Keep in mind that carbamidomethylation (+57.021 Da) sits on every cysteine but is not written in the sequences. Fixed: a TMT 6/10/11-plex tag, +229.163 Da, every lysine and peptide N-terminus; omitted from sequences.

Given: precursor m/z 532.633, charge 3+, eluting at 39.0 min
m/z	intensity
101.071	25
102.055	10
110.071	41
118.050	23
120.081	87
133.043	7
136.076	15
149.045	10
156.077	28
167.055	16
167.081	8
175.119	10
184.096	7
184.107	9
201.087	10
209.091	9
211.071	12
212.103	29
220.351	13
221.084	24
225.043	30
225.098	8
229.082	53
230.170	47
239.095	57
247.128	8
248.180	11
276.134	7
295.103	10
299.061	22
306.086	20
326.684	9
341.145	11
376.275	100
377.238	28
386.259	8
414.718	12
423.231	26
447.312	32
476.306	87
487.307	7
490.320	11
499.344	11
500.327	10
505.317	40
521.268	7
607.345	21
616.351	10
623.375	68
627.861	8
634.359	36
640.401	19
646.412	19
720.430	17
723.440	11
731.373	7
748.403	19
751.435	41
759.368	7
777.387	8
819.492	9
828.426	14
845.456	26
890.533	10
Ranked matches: {"FVFQPNEEK": 0.99}
Elemental formula: C69[13C]8H116N14[15N]2O20; Monoisotopic mass: 1594.8761 Da; Bonds covered: 8 of 8; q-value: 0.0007; Protein match: Amidohydrolase (DQK91_04475, A0A6P1ZLE3); Location: 130-138; Precursor neutral mass: 1594.877 Da; Stretches of unproven order: none
What each peak is: 101.071 -> Imm-Q | 102.055 -> Imm-E | 120.081 -> Imm-F | 184.107 -> int PN-CO | 212.103 -> int PN | 230.170 -> cleaved tag | 276.134 -> int FQ | 341.145 -> int PNE | 376.275 -> y(1) | 377.238 -> b(1) | 414.718 -> y(5)-NH3 2+ | 423.231 -> y(5) 2+ | 476.306 -> b(2) | 487.307 -> y(2)-H2O | 505.317 -> y(2) | 616.351 -> y(3)-H2O | 623.375 -> b(3) | 634.359 -> y(3) | 723.440 -> a(4) | 731.373 -> y(4)-NH3 | 748.403 -> y(4) | 751.435 -> b(4) | 828.426 -> y(5)-NH3 | 845.456 -> y(5)

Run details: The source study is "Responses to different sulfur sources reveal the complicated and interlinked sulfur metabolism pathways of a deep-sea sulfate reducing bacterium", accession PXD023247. Sample organism: Oceanidesulfovibrio marinus. Conditions of this sample: run type: fraction series; strain: CS1; material: cells. Digested with trypsin. Tandem mass spectra were obtained on Q Exactive Plus by means of HCD fragmentation.